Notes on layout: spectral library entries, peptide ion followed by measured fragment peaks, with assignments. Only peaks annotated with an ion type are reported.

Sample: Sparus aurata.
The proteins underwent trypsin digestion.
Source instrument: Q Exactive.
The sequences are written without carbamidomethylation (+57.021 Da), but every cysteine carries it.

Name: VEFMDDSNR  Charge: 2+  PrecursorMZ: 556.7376
84.04;108 "Imm-E-H2O"
87.06;47 "Imm-N"
88.04;13 "Imm-D"
102.05;235 "Imm-E"
104.05;152 "Imm-M"
112.09;39 "Imm-R-NH3"
120.08;475 "Imm-F"
158.09;35 "y(1)-NH3"
175.12;166 "y(1)"
201.12;999 "a(2)"
229.12;838 "b(2)"
231.06;12 "int. DD"
247.07;21 "int. MD"
249.12;66 "int. EF-CO"
251.12;183 "int. FM-CO"
259.11;14 "int. EF-H2O"
272.13;37 "y(2)-NH3"
277.12;35 "int. EF"
279.11;40 "int. FM"
289.16;27 "y(2)"
359.17;31 "y(3)-NH3"
362.10;13 "int. MDD"
369.15;16 "y(6)^2"
394.14;23 "int. FMD"
442.68;17 "y(7)^2"
474.19;18 "y(4)-NH3"
491.22;314 "y(4)"
588.23;15 "y(5)-H2O"
589.22;33 "y(5)-NH3"
606.24;556 "y(5)"
720.26;20 "y(6)-NH3"
737.28;436 "b(6)"
867.33;35 "y(7)-NH3"
884.35;741 "y(7)"
995.38;40 "y(8)-H2O"
1013.39;108 "y(8)"
Confidence in the match: firm, 99%